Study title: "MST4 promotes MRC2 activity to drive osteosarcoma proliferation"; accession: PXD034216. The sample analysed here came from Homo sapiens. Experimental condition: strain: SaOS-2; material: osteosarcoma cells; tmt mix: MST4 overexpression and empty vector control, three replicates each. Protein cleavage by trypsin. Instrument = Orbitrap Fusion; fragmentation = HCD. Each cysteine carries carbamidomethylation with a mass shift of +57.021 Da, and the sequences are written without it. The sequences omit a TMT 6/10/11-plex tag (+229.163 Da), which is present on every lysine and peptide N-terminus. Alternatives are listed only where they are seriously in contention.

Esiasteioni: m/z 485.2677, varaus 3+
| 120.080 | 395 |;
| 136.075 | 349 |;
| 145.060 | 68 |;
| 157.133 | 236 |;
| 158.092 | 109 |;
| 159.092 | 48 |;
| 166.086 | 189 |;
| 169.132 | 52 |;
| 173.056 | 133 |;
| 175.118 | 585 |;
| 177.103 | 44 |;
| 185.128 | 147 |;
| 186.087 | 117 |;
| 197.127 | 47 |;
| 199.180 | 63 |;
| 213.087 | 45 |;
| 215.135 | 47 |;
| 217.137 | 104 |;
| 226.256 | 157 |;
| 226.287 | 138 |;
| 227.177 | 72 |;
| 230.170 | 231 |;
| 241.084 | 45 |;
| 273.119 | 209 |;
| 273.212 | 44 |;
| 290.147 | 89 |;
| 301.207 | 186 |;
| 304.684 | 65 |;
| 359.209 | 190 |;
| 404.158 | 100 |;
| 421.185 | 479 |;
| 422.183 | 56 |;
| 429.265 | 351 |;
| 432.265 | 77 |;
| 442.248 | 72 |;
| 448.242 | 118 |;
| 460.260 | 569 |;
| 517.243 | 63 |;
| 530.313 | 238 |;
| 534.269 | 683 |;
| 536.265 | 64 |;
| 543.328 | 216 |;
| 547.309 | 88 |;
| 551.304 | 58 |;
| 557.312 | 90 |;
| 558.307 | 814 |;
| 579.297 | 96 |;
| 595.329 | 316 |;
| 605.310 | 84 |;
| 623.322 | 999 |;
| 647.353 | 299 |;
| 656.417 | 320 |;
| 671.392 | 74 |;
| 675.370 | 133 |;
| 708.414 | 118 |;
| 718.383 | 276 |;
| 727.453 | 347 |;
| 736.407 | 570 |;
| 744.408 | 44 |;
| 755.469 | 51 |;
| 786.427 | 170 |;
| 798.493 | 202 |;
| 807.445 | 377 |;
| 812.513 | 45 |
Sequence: ETYLAILMDR - 0.99
Calculated monoisotopic mass: 1452.7849 Da; Mass error: -2.5 ppm; Matched intensity: 57%; Backbone bonds with an ion: 9 of 9; Source protein: Succinate--CoA ligase [GDP-forming] subunit beta, mitochondrial (SUCLG2, Q96I99); Organism: Homo sapiens; Neutral mass: 1452.781 Da
Matched peaks: 623.322 b(3); 534.269 y(4); 175.118 y(1); 736.407 b(4); 460.260 b(2); 421.185 y(3); 807.445 b(5); 136.075 Imm-Y; 595.329 a(3); 647.353 y(5); 718.383 y(6); 157.133 LA-28 internal; 230.170 intact tag; 273.119 y(2)-17; 359.209 b(1); 185.128 LA internal; 708.414 a(4); 158.092 y(1)-17; 404.158 y(3)-17; 290.147 y(2); 605.310 b(3)-18; 432.265 a(2); 442.248 b(2)-18; 227.177 IL internal; 517.243 y(4)-17; 199.180 IL-28 internal